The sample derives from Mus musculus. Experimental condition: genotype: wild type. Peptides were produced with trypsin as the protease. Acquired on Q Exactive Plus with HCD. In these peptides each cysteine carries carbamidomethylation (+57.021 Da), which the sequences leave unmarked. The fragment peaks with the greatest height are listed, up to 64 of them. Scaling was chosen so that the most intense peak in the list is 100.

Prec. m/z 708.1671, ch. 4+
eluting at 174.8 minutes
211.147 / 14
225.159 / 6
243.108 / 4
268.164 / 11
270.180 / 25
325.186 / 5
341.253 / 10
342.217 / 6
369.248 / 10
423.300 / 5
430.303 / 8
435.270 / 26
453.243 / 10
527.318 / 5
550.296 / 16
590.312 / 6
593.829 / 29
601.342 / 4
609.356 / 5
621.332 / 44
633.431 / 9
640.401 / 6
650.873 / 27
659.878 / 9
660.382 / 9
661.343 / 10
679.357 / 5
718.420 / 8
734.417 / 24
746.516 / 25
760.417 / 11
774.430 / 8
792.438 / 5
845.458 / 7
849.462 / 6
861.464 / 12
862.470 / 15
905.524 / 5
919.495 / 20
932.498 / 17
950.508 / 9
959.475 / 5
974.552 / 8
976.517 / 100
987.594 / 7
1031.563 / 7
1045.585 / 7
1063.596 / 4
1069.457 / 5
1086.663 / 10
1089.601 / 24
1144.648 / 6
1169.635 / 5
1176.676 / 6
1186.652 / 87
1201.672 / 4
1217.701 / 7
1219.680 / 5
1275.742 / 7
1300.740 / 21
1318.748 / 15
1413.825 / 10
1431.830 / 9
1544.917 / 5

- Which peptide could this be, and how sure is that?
  VGLVSALPHLVMTIIVPIGGQIADFLR 99%

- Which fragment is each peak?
  435.270 is y3 +FLR, 550.296 is y4 +D, 621.332 is y5 +A, 734.417 is y6 +I, 862.470 is y7 +Q, 919.495 is y8 +G, 976.517 is y9 +G, 1089.601 is y10 +I, 1186.652 is y11 +P, 593.829 is y11^2, 270.180 is b3 +VGL, 369.248 is b4 +V, 527.318 is b6 +SA, 640.401 is b7 +L, 987.594 is b10 +PHL, 1086.663 is b11 +V, 1217.701 is b12 +M, 609.356 is b12^2, 1318.748 is b13 +T, 659.878 is b13^2, 1431.830 is b14 +I, 1544.917 is b15 +I, 1169.635 is y11-NH3, 1300.740 is b13-H2O, 650.873 is b13-H2O^2, 1413.825 is b14-H2O, 341.253 is a4, 243.108 is GGQ internal, 268.164 is PIG internal, 325.186 is PIGG internal, 453.243 is PIGGQ internal, 679.357 is PHLVMT internal, 660.382 is b13^2 iso1

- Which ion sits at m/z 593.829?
  You are looking at y11^2 at m/z 593.829, which corresponds to the last 11 residues (PIGGQIADFLR), charge 2+.

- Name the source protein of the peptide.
  Vesicular glutamate transporter 1 (Slc17a7, Q3TXX4), residues 340 to 366.